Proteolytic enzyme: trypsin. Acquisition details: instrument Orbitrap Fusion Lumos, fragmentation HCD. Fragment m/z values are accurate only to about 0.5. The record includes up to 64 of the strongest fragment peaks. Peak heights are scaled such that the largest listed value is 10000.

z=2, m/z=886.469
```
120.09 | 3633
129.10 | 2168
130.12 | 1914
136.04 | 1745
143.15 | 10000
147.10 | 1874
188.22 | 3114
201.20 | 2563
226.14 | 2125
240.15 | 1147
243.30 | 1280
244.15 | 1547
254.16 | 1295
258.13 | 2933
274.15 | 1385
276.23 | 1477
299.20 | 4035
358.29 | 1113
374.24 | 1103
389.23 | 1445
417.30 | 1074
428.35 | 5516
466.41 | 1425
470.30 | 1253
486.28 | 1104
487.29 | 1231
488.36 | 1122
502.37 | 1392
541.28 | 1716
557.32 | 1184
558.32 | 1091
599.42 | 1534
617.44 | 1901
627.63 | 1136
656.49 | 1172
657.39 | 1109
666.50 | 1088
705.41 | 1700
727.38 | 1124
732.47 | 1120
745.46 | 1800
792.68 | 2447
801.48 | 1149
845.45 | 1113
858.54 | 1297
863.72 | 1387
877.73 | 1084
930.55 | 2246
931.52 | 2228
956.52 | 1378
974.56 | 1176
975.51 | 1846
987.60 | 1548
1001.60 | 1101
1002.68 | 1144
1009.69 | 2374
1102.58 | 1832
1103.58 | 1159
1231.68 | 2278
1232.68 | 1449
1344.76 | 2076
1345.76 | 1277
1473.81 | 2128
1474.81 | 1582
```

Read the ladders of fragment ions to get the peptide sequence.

Precursor at m/z 886.469 and 2+, hence neutral mass 1770.923 Da.

y ladder, starting at 19.018 for water plus a proton, read from the C-terminus:
y1 147.10: +128.08 = K/Q
y2 276.23: +129.13 = E
y3 389.23: +113.00 = L/I
y4 502.37: +113.14 = L/I
y5 617.44: +115.07 = D
y6 745.46: +128.02 = K/Q
y7 858.54: +113.08 = L/I
y8 987.60: +129.06 = E
y9 1102.58: +114.98 = D
y10 1231.68: +129.10 = E
y11 1344.76: +113.08 = L/I
y12 1473.81: +129.05 = E
Step from the last y ion to MH+: 298.12 = an unresolved gap

b ladder (N-terminus first), start = proton (1.007):
b 299.20: +298.19 = an unresolved gap
b 428.35: +129.15 = E
b 541.28: +112.93 = L/I

Putting the steps together: [298.19 Da]ELEDEL(K/Q)DLLE(K/Q). This is not a full sequence. L is written for L/I.

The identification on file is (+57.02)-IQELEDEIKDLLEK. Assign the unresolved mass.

(+57.02)-IQ accounts for the 298.19 gap (calc. 298.164).
Total: 1770.925 Da calculated, 1770.923 Da from the precursor.

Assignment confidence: very likely, 90%
Peak identities: 129.10 [y1-H2O]; 143.15 [a1]; 147.10 [y1]; 258.13 [y2-H2O]; 276.23 [y2]; 299.20 [b2]; 389.23 [y3]; 428.35 [b3]; 502.37 [y4]; 541.28 [b4]; 599.42 [y5-H2O]; 617.44 [y5]; 745.46 [y6]; 801.48 [y13++]; 858.54 [y7]; 877.73 [precursor-H2O++]; 987.60 [y8]; 1102.58 [y9]; 1103.58 [y9 isotope]; 1231.68 [y10]; 1232.68 [y10 isotope]; 1344.76 [y11]; 1345.76 [y11 isotope]; 1473.81 [y12]; 1474.81 [y12 isotope]